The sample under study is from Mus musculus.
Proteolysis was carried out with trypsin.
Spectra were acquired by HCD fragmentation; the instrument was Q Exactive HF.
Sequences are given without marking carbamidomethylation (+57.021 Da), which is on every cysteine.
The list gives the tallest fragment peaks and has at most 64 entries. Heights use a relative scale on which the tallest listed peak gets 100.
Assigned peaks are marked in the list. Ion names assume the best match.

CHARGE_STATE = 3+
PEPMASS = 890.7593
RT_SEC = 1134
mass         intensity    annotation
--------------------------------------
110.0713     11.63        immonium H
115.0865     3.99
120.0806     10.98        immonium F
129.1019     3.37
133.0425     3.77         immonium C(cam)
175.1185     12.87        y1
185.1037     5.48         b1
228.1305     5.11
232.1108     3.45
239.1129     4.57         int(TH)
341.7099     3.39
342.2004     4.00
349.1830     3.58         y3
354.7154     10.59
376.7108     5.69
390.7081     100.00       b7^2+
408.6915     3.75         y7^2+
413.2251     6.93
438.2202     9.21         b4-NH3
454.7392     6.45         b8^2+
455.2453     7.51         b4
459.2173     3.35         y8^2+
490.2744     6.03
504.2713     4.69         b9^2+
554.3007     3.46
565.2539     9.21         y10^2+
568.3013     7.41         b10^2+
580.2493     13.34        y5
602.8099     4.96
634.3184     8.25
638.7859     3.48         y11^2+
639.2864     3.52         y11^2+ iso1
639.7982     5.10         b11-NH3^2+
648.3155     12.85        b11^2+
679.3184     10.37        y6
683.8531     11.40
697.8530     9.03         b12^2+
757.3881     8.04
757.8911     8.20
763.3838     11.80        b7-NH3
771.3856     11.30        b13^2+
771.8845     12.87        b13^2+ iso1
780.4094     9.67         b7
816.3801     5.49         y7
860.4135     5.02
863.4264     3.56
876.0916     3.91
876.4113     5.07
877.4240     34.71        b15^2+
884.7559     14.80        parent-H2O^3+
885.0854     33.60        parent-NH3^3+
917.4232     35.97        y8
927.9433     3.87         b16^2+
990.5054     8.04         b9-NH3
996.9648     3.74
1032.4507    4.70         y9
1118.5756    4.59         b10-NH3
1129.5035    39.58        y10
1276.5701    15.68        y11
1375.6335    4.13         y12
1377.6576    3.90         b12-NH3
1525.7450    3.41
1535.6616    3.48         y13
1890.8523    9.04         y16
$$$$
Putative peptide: [+27.9949]-RGGRPLDQVQCVFPDTHVACSSR - strong, 85%
Precursor error: +0.4 ppm
Bond coverage: 16 of 22
Source protein: NACHT, LRR and PYD domains-containing protein 3 (Nlrp3, Q8R4B8)
Protein's organism: Mus musculus
Precursor neutral mass: 2669.256 Da